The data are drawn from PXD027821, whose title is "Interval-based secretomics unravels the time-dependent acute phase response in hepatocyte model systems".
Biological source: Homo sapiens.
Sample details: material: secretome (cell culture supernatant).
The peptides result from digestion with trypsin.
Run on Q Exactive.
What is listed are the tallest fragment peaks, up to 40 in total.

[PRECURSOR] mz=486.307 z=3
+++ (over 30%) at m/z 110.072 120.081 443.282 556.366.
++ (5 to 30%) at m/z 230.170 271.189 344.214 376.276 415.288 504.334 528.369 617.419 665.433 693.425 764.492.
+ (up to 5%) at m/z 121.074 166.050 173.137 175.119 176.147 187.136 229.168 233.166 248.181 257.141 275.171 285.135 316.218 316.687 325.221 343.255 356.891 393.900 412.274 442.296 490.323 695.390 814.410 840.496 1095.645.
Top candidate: [TMT6plex]-NVLHFLQK[TMT6plex]
Reliability: confident
Chemical formula: C63[13C]8H115N15[15N]2O15
Monoisotopic mass: 1455.8968 Da
Bond coverage: 7 of 7
Neutral mass: 1455.899 Da
Order not fixed by the main ion series: none
Ions assigned:
* 376.28 = y1
* 504.33 = y2
* 617.42 = y3
* 764.49 = y4
* 344.21 = b1
* 443.28 = b2
* 556.37 = b3
* 693.43 = b4
* 840.50 = b5
* 316.22 = a1
* 415.29 = a2
* 528.37 = a3
* 665.43 = a4
* 257.14 = internal-HF-28
* 285.14 = internal-HF
* 110.07 = immonium H
* 120.08 = immonium F
* 230.17 = cleaved tag